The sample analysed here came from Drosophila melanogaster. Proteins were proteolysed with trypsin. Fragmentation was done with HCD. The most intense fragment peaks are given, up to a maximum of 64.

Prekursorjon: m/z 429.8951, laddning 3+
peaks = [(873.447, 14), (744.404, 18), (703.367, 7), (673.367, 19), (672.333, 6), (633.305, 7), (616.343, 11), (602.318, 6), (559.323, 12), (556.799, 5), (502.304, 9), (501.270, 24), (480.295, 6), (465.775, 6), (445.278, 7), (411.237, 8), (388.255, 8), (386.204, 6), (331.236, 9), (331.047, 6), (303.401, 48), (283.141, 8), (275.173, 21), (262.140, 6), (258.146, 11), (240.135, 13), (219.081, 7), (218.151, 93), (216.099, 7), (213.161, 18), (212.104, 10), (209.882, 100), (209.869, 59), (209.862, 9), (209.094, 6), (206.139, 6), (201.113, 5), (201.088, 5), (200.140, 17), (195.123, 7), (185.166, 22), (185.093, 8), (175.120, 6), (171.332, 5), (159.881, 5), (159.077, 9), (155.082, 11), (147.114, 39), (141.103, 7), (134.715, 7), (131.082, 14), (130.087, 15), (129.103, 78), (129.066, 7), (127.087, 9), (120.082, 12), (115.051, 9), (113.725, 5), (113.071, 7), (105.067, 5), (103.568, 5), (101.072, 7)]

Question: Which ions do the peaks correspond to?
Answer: y1 147.114, y2 218.151, y3 275.173, y4 388.255, y5 445.278, y6 502.304, y7 559.323, y8 616.343, y9 673.367, y10 744.404, y11 873.447, y12^2+ 501.270, b2 159.077, b7 672.333, y1-H2O 129.103, y1-NH3 130.087, y2-H2O 200.140, y3-NH3 258.146, a2 131.082, internal QKE 386.204, imm(Q) 101.072

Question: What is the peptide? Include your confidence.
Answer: ASQKEAGGGGGLGAK [0.99]